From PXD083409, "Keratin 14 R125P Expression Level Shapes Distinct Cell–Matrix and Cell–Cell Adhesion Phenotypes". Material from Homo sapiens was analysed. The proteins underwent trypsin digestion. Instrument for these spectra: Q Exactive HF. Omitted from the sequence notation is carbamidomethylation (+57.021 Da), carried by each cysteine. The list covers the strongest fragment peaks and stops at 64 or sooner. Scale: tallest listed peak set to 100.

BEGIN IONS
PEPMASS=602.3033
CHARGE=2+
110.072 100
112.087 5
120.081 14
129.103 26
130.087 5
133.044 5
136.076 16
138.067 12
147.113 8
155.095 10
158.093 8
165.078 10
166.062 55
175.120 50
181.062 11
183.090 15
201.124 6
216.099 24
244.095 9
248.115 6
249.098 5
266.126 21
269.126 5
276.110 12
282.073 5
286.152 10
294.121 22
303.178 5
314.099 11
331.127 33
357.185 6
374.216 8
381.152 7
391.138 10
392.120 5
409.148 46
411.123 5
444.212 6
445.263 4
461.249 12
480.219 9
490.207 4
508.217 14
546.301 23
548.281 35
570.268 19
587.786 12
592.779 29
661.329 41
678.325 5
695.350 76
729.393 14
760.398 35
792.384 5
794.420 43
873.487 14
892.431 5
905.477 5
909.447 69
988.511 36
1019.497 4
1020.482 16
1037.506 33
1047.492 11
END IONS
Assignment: SQDLVDTAAQR
Match confidence: secure, 99%
Modified residues: none; Cleavages seen: 8 of 10; Protein's organism: Homo sapiens
Identified fragments: y1 at 175.120, y2 at 303.178, y3 at 374.216, y5 at 546.301, y6 at 661.329, y7 at 760.398, y8 at 873.487, y9 at 988.511, b2 at 216.099, b3 at 331.127, b4 at 444.212, y1-NH3 at 158.093, y2-NH3 at 286.152, b3-NH3 at 314.099, R-NH3 immonium at 112.087